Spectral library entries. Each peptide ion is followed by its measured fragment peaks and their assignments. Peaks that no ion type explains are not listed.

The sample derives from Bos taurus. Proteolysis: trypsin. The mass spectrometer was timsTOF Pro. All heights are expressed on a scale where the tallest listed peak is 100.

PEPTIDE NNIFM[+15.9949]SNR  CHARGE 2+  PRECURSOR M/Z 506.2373
314.18 2 a3
325.15 7 b3-NH3
335.65 6 y5++
342.18 11 b3
358.19 2 y3-H2O
376.20 12 y3
449.22 2 y7++
459.23 12 y4-CH4SO
489.24 2 b4
497.72 15 prec-NH3++
523.23 31 y4
606.30 41 y5-CH4SO
653.27 2 y5-NH3
670.30 100 y5
719.38 12 y6-CH4SO
783.38 38 y6
Assignment confidence: secure

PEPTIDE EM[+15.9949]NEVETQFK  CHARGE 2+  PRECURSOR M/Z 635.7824
259.07 7 b2-H2O
277.08 8 b2
294.18 10 y2
373.12 9 b3-H2O
422.24 9 y3
502.16 15 b4-H2O
523.29 30 y4
627.28 14 prec-NH3++
652.33 100 y5
733.39 7 y6-H2O
751.40 53 y6
880.44 20 y7
994.48 40 y8
Assignment confidence: secure